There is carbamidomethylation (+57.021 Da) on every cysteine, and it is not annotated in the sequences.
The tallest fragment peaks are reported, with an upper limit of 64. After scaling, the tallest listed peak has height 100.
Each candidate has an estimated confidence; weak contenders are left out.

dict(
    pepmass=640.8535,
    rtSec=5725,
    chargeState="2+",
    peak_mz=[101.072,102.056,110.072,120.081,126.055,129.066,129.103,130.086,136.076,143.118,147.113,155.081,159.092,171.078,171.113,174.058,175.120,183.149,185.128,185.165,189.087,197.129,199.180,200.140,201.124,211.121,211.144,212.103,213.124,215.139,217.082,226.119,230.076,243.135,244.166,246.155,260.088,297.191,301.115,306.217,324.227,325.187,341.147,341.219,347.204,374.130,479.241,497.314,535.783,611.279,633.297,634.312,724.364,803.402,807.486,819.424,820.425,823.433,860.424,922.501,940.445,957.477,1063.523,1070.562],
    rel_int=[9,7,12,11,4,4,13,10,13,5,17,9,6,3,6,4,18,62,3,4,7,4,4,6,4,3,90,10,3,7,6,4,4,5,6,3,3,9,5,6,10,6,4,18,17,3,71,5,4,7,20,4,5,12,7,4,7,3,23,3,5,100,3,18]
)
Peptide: LPLPGGIGNDTAR
Conf.: almost certain
Not ruled out: none found
Mods: none | Mass error: +3.1 ppm | Intensity explained: 66% | Cleavages seen: 8 of 12 | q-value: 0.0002 | Precursor neutral mass: 1279.692 Da
Fragment assignments: 143.118 (int GI-CO); 155.081 (int PG); 171.113 (int GI); 175.120 (y1); 183.149 (a2); 189.087 (int DT-CO); 211.144 (b2); 212.103 (int PGG); 217.082 (int DT); 230.076 (int ND); 246.155 (y2); 306.217 (b3-H2O); 324.227 (b3); 325.187 (int LPGG); 347.204 (y3); 479.241 (y10^2); 535.783 (y11^2); 633.297 (y6); 803.402 (y8); 860.424 (y9); 940.445 (y10-NH3); 957.477 (y10); 1070.562 (y11)

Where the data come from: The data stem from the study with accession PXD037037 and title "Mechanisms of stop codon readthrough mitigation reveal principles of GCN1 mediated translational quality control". The study's record names Caenorhabditis elegans and Homo sapiens. Digest: trypsin. The fragmentation method was HCD, and the measurements were made on Q Exactive HF.